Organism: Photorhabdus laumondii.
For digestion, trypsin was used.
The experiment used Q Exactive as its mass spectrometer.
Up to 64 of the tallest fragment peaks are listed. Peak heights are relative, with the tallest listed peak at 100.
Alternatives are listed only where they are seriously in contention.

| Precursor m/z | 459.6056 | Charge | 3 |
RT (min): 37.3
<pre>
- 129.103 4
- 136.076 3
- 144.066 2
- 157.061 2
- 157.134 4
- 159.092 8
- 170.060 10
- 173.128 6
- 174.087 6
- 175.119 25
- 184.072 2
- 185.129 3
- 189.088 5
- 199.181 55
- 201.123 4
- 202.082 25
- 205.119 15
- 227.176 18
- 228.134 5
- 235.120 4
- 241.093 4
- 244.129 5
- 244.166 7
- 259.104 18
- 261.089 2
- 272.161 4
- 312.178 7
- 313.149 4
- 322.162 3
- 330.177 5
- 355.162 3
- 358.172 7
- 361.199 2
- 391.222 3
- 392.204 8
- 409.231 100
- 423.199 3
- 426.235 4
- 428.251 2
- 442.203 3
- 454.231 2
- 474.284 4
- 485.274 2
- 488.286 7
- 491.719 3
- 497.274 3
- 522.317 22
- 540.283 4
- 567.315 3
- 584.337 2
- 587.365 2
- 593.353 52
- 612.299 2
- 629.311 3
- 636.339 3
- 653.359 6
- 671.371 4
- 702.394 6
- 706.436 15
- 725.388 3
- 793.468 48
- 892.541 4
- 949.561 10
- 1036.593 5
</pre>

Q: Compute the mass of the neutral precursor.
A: 1375.795 Da. Working: subtract the proton mass 1.00728 from the m/z, then multiply by 3.

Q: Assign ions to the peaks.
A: 157.134 (internal IA-CO), 173.128 (internal SI-CO), 174.087 (internal NS-CO), 175.119 (y1), 184.072 (internal NS-H2O), 185.129 (internal IA), 199.181 (a2), 201.123 (internal SI), 202.082 (internal NS), 205.119 (y3(2+)), 227.176 (b2), 228.134 (internal LN), 235.120 (internal PH), 241.093 (internal NSG-H2O), 244.129 (internal SGV), 259.104 (internal NSG), 272.161 (internal SIA), 312.178 (y2), 358.172 (internal NSGV), 391.222 (y3-H2O), 392.204 (y3-NH3), 409.231 (y3), 428.251 (b4), 485.274 (b5), 522.317 (y4), 567.315 (b6-NH3), 584.337 (b6), 593.353 (y5), 653.359 (b7-H2O), 671.371 (b7), 706.436 (y6), 793.468 (y7), 892.541 (y8), 949.561 (y9), 1036.593 (y10)

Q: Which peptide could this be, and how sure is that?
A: ILNSGVSIAIPHR
Conf.: high, 99%

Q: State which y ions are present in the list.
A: y1, y2, y3, y4, y5, y6, y7, y8, y9 and y10.